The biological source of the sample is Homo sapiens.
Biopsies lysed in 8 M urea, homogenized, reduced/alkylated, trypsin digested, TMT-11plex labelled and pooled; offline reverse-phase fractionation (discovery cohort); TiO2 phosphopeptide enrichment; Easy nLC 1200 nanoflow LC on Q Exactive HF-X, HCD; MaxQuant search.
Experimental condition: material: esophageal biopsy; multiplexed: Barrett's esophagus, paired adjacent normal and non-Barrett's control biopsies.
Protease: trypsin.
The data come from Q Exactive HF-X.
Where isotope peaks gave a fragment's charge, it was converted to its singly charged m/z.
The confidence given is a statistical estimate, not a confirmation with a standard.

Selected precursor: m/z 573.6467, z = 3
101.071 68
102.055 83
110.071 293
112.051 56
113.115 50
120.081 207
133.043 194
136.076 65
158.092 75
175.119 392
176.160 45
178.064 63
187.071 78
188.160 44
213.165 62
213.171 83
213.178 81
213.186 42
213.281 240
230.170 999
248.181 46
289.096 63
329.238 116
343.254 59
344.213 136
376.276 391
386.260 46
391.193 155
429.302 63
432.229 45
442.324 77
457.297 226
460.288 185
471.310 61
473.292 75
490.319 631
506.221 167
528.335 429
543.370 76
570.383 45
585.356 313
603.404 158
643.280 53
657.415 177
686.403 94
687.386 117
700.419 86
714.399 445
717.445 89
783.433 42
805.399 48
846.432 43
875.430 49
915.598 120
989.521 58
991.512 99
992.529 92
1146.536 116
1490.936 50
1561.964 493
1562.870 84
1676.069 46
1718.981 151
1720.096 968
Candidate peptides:
1. [TMT6plex]-NLAGEC[Carbamidomethyl]QNINK[TMT6plex]	almost certain
Monoisotopic mass: 1717.9187 Da
Taxon: Homo sapiens
Observed mass: 1717.918 Da
Order not shown by the fragments: C6-Q7
Peak assignments:
101.071: imm Q
102.055: imm E
133.043: imm C(cam)
230.170: tag ion
344.213: b1
376.276: y1
429.302: a2
457.297: b2
473.292: y2-NH3
490.319: y2
528.335: b3
585.356: b4
603.404: y3
686.403: a5
700.419: y4-NH3
714.399: b5
717.445: y4